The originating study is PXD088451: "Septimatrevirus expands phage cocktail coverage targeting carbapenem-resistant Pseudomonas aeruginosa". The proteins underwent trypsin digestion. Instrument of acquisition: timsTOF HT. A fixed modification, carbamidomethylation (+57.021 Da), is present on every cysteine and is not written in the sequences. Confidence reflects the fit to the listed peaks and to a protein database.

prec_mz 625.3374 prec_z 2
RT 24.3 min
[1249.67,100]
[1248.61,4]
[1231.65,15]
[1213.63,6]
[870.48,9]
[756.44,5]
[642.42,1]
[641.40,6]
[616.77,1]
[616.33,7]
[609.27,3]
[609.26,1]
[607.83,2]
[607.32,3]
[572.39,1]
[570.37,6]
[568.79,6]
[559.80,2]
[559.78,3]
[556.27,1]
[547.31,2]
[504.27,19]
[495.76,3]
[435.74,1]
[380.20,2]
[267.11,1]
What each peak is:
y(5)	570.37
y(6)	641.40
y(7)	756.44
y(8)	870.48
y(8)^2+	435.74
y(9)^2+	504.27
y(10)^2+	568.79
b(3)	380.20
b(5)	609.26
y(9)-NH3^2+	495.76
y(10)-H2O^2+	559.78
precursor-H2O^2+	616.33
precursor	1249.67
Hits:
  IEHNDAPGLKR (confident)
Formula: C53H88N18O17 | Mass error: +2.2 ppm | Matched intensity: 80% | Bonds covered: 6 of 10 | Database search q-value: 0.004 | Source protein: Uncharacterized protein (A0A6M4B9T0) | Peptide ends: one end was not made by the enzyme | Residues the ladder does not order: P7-R11